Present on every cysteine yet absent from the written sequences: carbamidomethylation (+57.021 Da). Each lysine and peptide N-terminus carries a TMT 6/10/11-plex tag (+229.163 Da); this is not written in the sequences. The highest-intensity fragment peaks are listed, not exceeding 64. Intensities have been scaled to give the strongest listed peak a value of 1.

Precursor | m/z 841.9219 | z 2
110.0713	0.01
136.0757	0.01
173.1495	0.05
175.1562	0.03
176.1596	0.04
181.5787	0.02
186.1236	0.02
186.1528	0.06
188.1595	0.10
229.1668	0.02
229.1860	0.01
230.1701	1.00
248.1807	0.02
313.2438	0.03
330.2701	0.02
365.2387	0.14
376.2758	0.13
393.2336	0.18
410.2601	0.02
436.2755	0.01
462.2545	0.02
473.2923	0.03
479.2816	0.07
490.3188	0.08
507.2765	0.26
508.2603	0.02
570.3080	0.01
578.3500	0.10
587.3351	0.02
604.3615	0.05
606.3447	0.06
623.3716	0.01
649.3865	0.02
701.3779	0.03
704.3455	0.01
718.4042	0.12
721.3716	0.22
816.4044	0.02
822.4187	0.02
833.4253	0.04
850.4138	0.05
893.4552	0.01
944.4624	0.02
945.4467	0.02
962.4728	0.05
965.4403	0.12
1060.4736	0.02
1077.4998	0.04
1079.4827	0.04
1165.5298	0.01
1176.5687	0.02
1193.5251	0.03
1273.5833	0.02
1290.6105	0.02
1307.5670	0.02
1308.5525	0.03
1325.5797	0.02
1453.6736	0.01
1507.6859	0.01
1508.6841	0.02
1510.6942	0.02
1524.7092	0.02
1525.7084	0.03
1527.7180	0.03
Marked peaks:
- 136.0757: Imm-Y
- 230.1701: tag ion
- 365.2387: a1
- 376.2758: y1
- 393.2336: b1
- 473.2923: y2-17
- 479.2816: a2
- 490.3188: y2
- 507.2765: b2
- 578.3500: a3
- 587.3351: y3-17
- 604.3615: y3
- 606.3447: b3
- 701.3779: y4-17
- 704.3455: b4-17
- 718.4042: y4
- 721.3716: b4
- 816.4044: y5-17
- 822.4187: a5
- 833.4253: y5
- 850.4138: b5
- 944.4624: y6-18
- 945.4467: y6-17
- 962.4728: y6
- 965.4403: b6
- 1060.4736: y7-17
- 1077.4998: y7
- 1079.4827: b7
- 1165.5298: a8
- 1176.5687: y8
- 1193.5251: b8
- 1273.5833: y9-17
- 1290.6105: y9
- 1307.5670: b9
Sequences that fit:
  YNVDEDNNNK (confident, 99%)
Calculated monoisotopic mass: 1681.8313 Da; Mass error: -1.2 ppm; Intensity explained: 80%; Bond coverage: 9 of 9; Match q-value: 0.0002

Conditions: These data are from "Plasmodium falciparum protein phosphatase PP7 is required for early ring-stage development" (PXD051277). The material is from Plasmodium falciparum 3D7. The digesting enzyme was trypsin. Spectra were acquired by HCD fragmentation; the instrument was Orbitrap Eclipse.